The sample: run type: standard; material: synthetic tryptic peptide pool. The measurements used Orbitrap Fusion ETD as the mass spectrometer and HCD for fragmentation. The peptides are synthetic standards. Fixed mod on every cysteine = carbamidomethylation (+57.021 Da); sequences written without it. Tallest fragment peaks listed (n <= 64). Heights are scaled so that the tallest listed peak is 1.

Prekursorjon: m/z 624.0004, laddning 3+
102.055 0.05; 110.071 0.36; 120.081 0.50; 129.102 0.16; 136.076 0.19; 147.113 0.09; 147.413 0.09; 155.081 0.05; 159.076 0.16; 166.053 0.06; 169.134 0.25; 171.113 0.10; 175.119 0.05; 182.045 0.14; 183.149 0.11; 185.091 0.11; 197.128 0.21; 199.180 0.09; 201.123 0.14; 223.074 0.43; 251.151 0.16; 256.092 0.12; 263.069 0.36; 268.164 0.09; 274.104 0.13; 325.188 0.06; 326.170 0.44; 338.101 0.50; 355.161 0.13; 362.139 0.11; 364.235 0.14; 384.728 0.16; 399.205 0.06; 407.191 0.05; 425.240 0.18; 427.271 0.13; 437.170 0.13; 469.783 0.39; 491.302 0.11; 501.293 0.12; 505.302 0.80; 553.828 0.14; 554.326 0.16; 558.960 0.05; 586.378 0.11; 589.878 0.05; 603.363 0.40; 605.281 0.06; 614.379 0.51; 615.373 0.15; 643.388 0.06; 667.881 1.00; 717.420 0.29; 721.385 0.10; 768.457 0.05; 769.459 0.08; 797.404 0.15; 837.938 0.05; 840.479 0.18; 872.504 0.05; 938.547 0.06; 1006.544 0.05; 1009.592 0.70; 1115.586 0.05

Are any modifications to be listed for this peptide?
Modified: yes (oxidation on M17).

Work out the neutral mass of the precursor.
M = (m/z − 1.00728) × 3 = 1868.979 Da.

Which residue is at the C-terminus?
G (glycine).

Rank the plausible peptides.
HLLHLPGLGAPVEVVDM[Oxidation]G [0.99]

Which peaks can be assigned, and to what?
102.055 is imm E; 110.071 is imm H; 155.081 is internal PG; 159.076 is y2-CH4SO; 169.134 is internal PV-CO; 171.113 is internal GL; 197.128 is internal PV; 223.074 is y2; 251.151 is b2; 263.069 is internal DM[Oxidation]; 268.164 is internal LPG; 274.104 is y3-CH4SO; 325.188 is internal PGLG; 326.170 is internal PVE; 338.101 is y3; 362.139 is internal VDM[Oxidation]; 364.235 is b3; 384.728 is b7++; 425.240 is internal PVEV; 437.170 is y4; 469.783 is b9++; 501.293 is b4; 505.302 is b10++; 553.828 is b11++; 554.326 is b11++ M+1; 586.378 is a5; 603.363 is b12++; 614.379 is b5; 615.373 is b5 M+1; 667.881 is b13++; 717.420 is b14++; 768.457 is b7; 797.404 is y8-CH4SO; 938.547 is b9; 1009.592 is b10

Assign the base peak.
The identity of the m/z 667.881 peak is b13++: the first 13 residues (HLLHLPGLGAPVE), charge 2+.

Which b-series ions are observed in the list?
b2, b3, b4, b5, b7, b9, b10, b11, b12, b13 and b14.